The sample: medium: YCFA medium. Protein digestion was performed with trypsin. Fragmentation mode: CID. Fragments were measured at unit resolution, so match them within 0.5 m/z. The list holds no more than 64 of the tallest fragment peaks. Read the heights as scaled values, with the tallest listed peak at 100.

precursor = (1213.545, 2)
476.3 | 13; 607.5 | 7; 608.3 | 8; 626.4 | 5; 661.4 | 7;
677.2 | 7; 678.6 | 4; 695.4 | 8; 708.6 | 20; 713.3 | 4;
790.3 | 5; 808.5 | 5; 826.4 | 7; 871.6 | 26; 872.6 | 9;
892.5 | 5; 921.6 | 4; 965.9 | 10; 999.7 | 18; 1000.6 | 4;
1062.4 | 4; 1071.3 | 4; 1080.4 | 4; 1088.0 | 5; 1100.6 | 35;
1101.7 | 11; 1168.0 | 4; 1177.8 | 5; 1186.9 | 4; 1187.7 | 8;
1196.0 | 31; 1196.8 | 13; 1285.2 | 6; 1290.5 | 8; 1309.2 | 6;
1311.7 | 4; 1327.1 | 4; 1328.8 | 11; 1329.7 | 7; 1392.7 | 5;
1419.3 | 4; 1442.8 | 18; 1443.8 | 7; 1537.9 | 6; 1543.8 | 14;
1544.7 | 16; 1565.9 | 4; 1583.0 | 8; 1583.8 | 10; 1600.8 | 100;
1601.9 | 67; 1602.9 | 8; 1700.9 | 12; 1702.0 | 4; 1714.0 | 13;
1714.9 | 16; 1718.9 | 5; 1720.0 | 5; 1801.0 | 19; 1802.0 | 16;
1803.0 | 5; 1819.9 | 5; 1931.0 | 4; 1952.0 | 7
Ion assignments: y4+ (476.3); y5+ (607.5); y6+ (708.6); y7+ (871.6); y8+ (999.7); y9+ (1100.6); y11+ (1328.8); y12+ (1442.8); y13+ (1543.8); y14+ (1600.8); y15+ (1714.0); y16+ (1801.0); b5+ (626.4); b6+ (713.3); b7+ (826.4); b15+ (1718.9); b16+ (1819.9); y11-NH3+ (1311.7); y14-NH3+ (1583.8); y17-NH3+ (1931.0); b5-H2O+ (608.3); b6-H2O+ (695.4); b7-H2O+ (808.5); b14-H2O+ (1537.9); b15-H2O+ (1700.9); y7+ isotope (872.6); y8+ isotope (1000.6); y9+ isotope (1101.7); y11+ isotope (1329.7); y12+ isotope (1443.8); y14+ isotope (1601.9); y15+ isotope (1714.9); b15+ isotope (1720.0); y16+ isotope (1802.0)
ID: ESDFFSIGTNDLTQYTMSVDR (very strong)
Calculated monoisotopic mass: 2425.0744 Da
Bond coverage: 12 of 20
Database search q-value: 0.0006
From protein: Phosphoenolpyruvate-protein phosphotransferase (SAMN02745229_00590, A0A1M5TQV7)
Observed mass: 2425.075 Da
Residues whose order the peaks leave open: E1-F5, D11-L12, S18-R21